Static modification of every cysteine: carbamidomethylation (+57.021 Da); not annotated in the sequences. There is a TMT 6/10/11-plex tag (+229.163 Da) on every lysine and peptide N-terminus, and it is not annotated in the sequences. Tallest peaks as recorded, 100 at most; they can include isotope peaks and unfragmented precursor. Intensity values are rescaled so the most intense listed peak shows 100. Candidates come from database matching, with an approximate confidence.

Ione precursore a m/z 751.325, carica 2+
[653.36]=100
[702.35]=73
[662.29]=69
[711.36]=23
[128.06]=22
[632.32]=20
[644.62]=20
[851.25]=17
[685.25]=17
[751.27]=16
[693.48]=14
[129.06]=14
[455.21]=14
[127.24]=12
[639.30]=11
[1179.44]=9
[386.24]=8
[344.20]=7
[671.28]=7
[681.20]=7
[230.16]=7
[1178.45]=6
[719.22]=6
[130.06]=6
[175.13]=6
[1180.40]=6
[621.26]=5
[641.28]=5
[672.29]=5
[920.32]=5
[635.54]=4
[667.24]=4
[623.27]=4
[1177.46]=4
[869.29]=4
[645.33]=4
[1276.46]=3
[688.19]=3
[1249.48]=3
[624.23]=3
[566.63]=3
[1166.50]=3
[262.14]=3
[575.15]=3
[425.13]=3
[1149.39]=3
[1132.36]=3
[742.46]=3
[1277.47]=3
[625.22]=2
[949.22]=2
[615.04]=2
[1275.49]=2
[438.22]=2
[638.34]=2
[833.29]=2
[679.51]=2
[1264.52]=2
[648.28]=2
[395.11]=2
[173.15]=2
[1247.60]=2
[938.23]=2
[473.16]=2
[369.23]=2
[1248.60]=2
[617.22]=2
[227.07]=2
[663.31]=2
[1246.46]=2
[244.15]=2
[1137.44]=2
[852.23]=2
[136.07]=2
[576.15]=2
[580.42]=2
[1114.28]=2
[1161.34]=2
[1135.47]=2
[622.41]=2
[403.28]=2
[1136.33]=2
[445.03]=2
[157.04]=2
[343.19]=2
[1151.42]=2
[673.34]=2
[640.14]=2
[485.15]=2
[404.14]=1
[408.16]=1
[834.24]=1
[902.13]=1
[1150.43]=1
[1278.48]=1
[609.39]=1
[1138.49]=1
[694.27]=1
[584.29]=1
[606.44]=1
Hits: {"RS[Phospho]PS[Phospho]PYYSR": "99%"}
PTMs: phosphorylation on S2 and phosphorylation on S4
Molecular formula: C57[13C]4H95N16[15N]O23P2
Share of listed intensity explained: 26%
Bond coverage: 6 of 8
Neutral mass: 1500.635 Da
Order not shown by the fragments: P3-S4, P5-Y6
Matched peaks: y1 = 175.13, y2 = 262.14, y3 = 425.13, y5 = 685.25, y7 = 949.22, b1 = 386.24, y5-H2O = 667.24, y7-H3PO4 = 851.25, b2-H3PO4 = 455.21, b3-H2O = 632.32, b4-H3PO4 = 719.22, precursor-H3PO4++ = 702.35, precursor-H2O++ = 742.46, y7-H3PO4 isotope = 852.23

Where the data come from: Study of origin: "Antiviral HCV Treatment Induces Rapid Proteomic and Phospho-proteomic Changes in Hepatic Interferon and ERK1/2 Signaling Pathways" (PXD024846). Species: Homo sapiens. Recorded for this sample: material: liver biopsy; clinical group: chronic hepatitis C virus infection; treatment: before and after direct-acting antiviral therapy mixed in TMT plex. MS/MS acquired on Orbitrap Fusion. Fragment masses are of low resolution, good to about 0.5 m/z.